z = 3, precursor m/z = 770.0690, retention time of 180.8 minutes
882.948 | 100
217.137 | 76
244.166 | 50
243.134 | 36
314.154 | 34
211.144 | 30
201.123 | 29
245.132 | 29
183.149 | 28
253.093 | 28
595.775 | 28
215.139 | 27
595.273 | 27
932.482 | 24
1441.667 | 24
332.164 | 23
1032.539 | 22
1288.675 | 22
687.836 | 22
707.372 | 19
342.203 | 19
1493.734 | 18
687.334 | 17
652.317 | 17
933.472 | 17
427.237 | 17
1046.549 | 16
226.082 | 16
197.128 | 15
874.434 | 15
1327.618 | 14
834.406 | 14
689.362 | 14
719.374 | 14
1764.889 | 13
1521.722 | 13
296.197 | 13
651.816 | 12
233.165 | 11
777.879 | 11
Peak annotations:
y2 +PK 244.166
y15 1327.618
y16 +N 1441.667
y17 2+ +L 777.879
y19 +PL 1764.889
y19 2+ 882.948
y20 2+ +V 932.482
y22 2+ +SI 1032.539
b2 +ML 245.132
b3 +S 332.164
y19-NH3 2+ 874.434
b3-H2O 314.154
b4-H2O 427.237
a2 217.137
internal PL-CO 183.149
internal VP 197.128
internal LS 201.123
internal PL 211.144
Peptide candidates:
1) MLSIVPLLNGGGLFETGAGGSAPK with a sodium ion in place of a proton (+21.982 Da) (unlocalised) (40%)
2) something unlisted (60%)
Observed mass: 2307.185 Da

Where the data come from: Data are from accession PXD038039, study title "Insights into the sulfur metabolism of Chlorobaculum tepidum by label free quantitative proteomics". The material is from Chlorobaculum tepidum TLS. Digestion protease: trypsin. Fragmentation was done with HCD.